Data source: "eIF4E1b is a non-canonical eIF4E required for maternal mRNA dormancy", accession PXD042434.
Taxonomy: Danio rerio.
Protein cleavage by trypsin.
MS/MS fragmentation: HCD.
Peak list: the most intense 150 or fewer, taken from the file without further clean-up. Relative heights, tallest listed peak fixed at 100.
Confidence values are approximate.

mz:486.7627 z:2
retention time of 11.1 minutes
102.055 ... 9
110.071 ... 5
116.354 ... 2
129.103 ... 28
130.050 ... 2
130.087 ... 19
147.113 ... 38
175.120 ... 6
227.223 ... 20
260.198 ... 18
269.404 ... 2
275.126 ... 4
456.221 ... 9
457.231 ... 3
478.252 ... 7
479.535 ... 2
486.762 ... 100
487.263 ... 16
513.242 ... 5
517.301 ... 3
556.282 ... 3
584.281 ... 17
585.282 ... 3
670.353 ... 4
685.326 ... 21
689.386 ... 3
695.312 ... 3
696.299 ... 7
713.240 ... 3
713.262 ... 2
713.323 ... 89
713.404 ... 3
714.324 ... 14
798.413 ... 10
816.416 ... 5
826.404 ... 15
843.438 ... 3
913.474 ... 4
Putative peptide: RPSN[+0.9840]GAEIK (confidence 0.85)
Mods: deamidation on N4
Chemical formula: C40H69N13O15
Monoisotopic mass: 971.5036 Da
Mass error: +7.4 ppm
Intensity explained: 86%
Bond coverage: 6 of 8
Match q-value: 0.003
Source protein: Eukaryotic translation initiation factor 4 gamma 3 isoform X1 (eif4g3b, A0AC58IL91)
Position in protein: 632-640
Neutral mass: 971.511 Da
Stretches of unproven order: P2-N4
Fragment annotation:
m/z 147.113: y1
m/z 260.198: y2
m/z 517.301: y5
m/z 816.416: y8
m/z 456.221: b4
m/z 513.242: b5
m/z 584.281: b6
m/z 713.323: b7
m/z 826.404: b8
m/z 129.103: y1-18
m/z 130.087: y1-17
m/z 695.312: b7-18
m/z 696.299: b7-17
m/z 556.282: a6
m/z 685.326: a7
m/z 798.413: a8
m/z 478.252: parent-17^2
m/z 486.762: parent^2
m/z 102.055: E immonium
m/z 487.263: parent^2+i
m/z 585.282: b6+i
m/z 714.324: b7+i